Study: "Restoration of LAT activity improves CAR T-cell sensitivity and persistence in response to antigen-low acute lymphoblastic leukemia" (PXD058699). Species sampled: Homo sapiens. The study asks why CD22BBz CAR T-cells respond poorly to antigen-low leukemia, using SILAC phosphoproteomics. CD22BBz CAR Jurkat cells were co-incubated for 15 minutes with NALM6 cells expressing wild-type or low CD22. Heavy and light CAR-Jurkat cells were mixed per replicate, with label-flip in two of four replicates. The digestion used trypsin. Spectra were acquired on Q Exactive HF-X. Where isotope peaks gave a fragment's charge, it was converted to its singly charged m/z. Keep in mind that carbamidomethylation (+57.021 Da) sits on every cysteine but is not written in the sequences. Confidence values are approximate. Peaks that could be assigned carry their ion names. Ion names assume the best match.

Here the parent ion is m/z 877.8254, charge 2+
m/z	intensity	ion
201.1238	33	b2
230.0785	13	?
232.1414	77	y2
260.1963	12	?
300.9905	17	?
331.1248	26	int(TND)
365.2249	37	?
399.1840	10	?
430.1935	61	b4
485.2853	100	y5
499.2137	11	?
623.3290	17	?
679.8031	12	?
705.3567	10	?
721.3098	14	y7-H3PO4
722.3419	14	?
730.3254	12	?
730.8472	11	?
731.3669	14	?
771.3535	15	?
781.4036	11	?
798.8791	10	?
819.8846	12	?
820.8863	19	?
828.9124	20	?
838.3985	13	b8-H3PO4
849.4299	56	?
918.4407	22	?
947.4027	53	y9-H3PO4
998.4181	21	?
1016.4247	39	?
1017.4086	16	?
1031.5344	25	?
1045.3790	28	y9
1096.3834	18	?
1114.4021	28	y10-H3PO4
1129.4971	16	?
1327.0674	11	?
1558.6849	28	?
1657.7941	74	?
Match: VTNDIS[Phospho]PES[Phospho]S[Phospho]PGVGR, 99%
Mods: phosphorylation on S6, phosphorylation on S9 and phosphorylation on S10
Formula: C62H106N19O34P3
Error: +0.0 ppm
Matched intensity: 42%
Backbone bonds with an ion: 5 of 14
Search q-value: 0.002
From protein: Pericentriolar material 1 protein (PCM1, Q15154)
Protein positions: 60-74